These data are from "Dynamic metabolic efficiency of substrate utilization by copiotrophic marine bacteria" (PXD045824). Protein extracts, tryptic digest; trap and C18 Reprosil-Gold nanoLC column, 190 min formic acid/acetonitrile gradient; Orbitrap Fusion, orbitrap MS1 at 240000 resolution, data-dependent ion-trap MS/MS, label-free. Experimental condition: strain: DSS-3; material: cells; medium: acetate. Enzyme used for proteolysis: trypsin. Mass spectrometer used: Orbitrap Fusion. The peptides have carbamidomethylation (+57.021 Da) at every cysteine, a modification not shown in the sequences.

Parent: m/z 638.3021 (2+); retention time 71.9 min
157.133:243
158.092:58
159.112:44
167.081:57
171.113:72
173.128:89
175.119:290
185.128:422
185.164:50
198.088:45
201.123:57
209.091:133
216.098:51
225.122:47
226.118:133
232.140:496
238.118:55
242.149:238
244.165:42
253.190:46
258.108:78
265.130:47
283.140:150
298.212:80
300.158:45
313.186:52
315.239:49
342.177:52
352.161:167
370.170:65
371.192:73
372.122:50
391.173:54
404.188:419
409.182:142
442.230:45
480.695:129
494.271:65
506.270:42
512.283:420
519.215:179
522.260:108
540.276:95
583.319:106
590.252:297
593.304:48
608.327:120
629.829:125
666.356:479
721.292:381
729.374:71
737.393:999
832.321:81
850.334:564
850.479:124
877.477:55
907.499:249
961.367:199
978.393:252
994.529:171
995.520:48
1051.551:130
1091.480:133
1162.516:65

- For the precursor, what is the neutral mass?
  1274.590 Da. Working: subtract the proton mass 1.00728 from the m/z, then multiply by 2.

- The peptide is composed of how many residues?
  Residue count: 12.

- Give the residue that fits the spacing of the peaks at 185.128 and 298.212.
  gap=113.084; residue=leucine or isoleucine (L/I); residue mass=113.084

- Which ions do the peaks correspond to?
  850.334 [y8] | 232.140 [y2] | 185.128 [b2] | 404.188 [y4] | 721.292 [y7] | 590.252 [y6] | 175.119 [y1] | 978.393 [y9] | 157.133 [a2] | 242.149 [internal LQ] | 961.367 [y9-NH3] | 519.215 [y5] | 1091.480 [y10] | 480.695 [y9-H2O++] | 832.321 [y8-H2O] | 298.212 [b3] | 258.108 [internal QE] | 371.192 [internal LQE] | 1162.516 [y11] | 158.092 [y1-NH3] | 313.186 [internal ALQ] | 442.230 [internal ALQE]

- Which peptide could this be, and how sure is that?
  {"LALQEMADGDGR": 0.99}

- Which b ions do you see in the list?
  b2 and b3.